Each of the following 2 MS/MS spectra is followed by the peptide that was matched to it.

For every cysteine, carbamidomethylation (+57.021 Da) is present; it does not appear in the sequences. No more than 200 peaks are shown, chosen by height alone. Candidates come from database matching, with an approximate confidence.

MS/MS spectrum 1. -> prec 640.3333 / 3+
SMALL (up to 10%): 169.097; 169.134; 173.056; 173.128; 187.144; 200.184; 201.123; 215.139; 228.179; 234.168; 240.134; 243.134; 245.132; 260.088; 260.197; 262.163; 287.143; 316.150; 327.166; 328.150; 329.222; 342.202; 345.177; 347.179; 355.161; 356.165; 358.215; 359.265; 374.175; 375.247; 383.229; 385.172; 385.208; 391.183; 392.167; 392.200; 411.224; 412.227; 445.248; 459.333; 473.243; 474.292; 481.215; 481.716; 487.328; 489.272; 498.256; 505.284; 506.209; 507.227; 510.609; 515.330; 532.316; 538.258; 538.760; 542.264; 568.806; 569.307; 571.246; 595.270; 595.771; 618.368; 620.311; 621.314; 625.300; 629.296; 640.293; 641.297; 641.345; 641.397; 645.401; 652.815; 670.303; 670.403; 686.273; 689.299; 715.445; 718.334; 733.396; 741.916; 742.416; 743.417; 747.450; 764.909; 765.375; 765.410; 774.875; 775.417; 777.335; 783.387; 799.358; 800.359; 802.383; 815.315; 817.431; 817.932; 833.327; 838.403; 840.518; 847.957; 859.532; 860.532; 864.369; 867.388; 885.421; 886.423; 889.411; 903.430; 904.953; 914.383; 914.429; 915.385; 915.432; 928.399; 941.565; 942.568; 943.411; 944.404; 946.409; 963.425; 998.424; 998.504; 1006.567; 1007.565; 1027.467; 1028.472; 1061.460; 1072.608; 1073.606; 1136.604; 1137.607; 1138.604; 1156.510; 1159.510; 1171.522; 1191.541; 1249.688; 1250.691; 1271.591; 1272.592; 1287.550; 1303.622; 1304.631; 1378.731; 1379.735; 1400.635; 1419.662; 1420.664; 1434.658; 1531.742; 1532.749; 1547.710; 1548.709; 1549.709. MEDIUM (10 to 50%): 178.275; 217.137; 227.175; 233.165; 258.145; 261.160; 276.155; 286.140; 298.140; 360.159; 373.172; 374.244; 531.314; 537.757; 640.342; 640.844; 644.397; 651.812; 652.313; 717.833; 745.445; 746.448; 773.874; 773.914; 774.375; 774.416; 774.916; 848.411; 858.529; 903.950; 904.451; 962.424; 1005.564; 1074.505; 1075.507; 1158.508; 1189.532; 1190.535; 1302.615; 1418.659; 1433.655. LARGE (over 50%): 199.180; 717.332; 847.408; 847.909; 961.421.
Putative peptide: GDLSPAELMM(ox)LTIGDVIK
P(correct): 99%
Chemical formula: C83H143N19O28S2
Peaks accounted for: y7 at 745.445, y14^2 at 773.914, y5 at 531.314, y8 at 858.529, y6 at 644.397, y14^2 13C at 774.416, b4 at 373.172, a3 at 258.145, y14^2 13C2 at 774.916, y7 13C at 746.448, y9 at 1005.564, b3 at 286.140, PAE internal at 298.140, y8 13C at 859.532, y10 at 1136.604, PAEL internal at 411.224, b4-18 at 355.161, y9 13C at 1006.567, y6 13C at 645.401, y10 13C at 1137.607, y5 13C at 532.316, PAELMM(ox) internal at 689.299, y9-64 at 941.565, y15^2 at 817.431, y14-18^2 13C at 765.410, b8 at 783.387, y14^2 13C3 at 775.417, y14-18^2 at 764.909, y15^2 13C at 817.932, PAELM internal at 542.264, y2 at 260.197, y14-64^2 at 741.916, y11 at 1249.688, b10 at 1061.460, y11 13C at 1250.691, y14-64^2 13C at 742.416, SPAE internal at 385.172, y10-64 at 1072.608, y3 at 359.265, y12 at 1378.731, y4 at 474.292, y8 13C2 at 860.532, y12 13C at 1379.735, LMM(ox) internal at 392.167, b9 at 914.429, a4 at 345.177, ELM internal at 374.175, b2 at 173.056, y10 13C2 at 1138.604, DLS internal at 316.150, b7 at 670.303, y8-18 at 840.518, y10^2 at 568.806, IGDV internal at 385.208, b9 13C at 915.432, y9-64 13C at 942.568, b8-18 at 765.375, PAEL internal 13C at 412.227, ELM-18 internal at 356.165, y10-64 13C at 1073.606, y7 13C2 at 747.450, y9 13C2 at 1007.565, b3 13C at 287.143

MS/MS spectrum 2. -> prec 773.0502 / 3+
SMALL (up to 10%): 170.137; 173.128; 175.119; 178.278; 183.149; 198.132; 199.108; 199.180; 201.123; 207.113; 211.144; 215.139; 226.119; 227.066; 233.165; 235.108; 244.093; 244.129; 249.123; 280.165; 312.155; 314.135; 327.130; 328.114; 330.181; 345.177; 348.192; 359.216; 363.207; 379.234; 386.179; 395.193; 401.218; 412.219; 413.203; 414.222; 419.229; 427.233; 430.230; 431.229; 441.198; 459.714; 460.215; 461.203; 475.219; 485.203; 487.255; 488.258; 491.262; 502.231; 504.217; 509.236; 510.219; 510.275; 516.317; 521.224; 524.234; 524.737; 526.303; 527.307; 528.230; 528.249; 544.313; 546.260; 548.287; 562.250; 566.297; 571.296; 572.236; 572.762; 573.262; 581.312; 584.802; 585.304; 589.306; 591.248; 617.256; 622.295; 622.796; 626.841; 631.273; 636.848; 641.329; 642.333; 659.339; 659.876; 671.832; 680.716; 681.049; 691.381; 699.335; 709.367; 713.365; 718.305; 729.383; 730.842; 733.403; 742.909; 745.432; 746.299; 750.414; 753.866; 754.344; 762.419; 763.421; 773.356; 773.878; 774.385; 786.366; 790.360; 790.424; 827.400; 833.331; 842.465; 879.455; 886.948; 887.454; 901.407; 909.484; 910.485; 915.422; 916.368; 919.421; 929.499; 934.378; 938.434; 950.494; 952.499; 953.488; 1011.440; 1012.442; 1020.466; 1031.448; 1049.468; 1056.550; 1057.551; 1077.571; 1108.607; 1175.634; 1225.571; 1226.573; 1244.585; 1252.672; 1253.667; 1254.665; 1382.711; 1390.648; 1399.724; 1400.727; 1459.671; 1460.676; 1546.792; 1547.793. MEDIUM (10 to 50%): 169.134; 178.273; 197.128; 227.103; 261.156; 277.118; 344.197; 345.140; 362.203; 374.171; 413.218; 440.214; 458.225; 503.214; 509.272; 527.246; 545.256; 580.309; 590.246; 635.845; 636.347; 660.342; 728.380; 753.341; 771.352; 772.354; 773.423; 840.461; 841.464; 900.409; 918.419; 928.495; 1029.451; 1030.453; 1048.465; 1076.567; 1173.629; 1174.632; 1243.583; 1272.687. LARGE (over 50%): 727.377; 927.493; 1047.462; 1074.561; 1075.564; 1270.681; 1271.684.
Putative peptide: QDTISPEFEPVFSLFAFTNK
P(correct): 99%
Chemical formula: C109H157N23O33
Peaks accounted for: y9 at 1074.561, y11 at 1270.681, y6 at 727.377, y11 13C at 1271.684, y8 at 927.493, y9 13C at 1075.564, b9 at 1047.462, b7 at 771.352, PV-28 internal at 169.134, y5 at 580.309, y11^2 at 635.845, y4 at 509.272, y11^2 13C at 636.347, b9-18 at 1029.451, y8 13C at 928.495, y7 at 840.461, y3 at 362.203, y6 13C at 728.380, PV internal at 197.128, b5 at 545.256, b9 13C at 1048.465, PEFE internal at 503.214, EF internal at 277.118, b8 at 918.419, y10 at 1173.629, b5-18 at 527.246, y11 13C2 at 1272.687, b7 13C at 772.354, y9 13C2 at 1076.567, b9-18 13C at 1030.453, y2 at 261.156, b11 at 1243.583, PE internal at 227.103, y7 13C at 841.464, y10 13C at 1174.632, b8-18 at 900.409, b7-18 at 753.341, y3-18 at 344.197, b3 at 345.140, PEF internal at 374.171, b4-18 at 440.214, b4 at 458.225, b5-17 at 528.230, y11^2 13C2 at 636.848, y4 13C at 510.275, b8 13C at 919.421, y5 13C at 581.312, b11 13C at 1244.585, b3-18 at 327.130, b13-18 at 1459.671, y8 13C2 at 929.499, PVFS internal at 431.229, y8-18 at 909.484, y9-18 at 1056.550, SPE internal at 314.135, PEFEPV internal at 699.335, b2 at 244.093, b8-18 13C at 901.407, b9 13C2 at 1049.468, b13-18 13C at 1460.676, y11-18 13C at 1253.667, PEFE internal 13C at 504.217, PVFSLF internal at 691.381, b11-18 at 1225.571, b9-18 13C2 at 1031.448, b7 13C2 at 773.356, b5 13C at 546.260, y15^2 13C at 887.454, y11-18^2 at 626.841, y6 13C2 at 729.383, y12 13C at 1400.727, y12 at 1399.724, b4-17 at 441.198, SPEF internal at 461.203, b7-18 13C at 754.344, PVFSL internal at 544.313, IS-28 internal at 173.128, FSL-18 internal at 330.181, y11-18 at 1252.672, FT internal at 249.123, y9-18 13C at 1057.551, y2-17 at 244.129, b5-18 13C at 528.249, PV-28 internal 13C at 170.137, FSL internal at 348.192, y13 13C at 1547.793, y15^2 at 886.948, y3 13C at 363.207, FS internal at 235.108, b3-17 at 328.114, FS-28 internal at 207.113, PE-28 internal at 199.108, y4-18 at 491.262, IS internal at 201.123, y7 13C2 at 842.465, b11-18 13C at 1226.573, y8-18 13C at 910.485, y10 13C2 at 1175.634, SLFA internal at 419.229, y7-17^2 at 412.219, y6-18 at 709.367, y13 at 1546.792, TI internal at 215.139, a4 at 430.230, y3-17 at 345.177, y11-18 13C2 at 1254.665, PV internal 13C at 198.132, b12 at 1390.648, y9 13C3 at 1077.571, b2-17 at 227.066

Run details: The peptides come from proteins digested with trypsin. What were the spectra measured on? Orbitrap Fusion Lumos.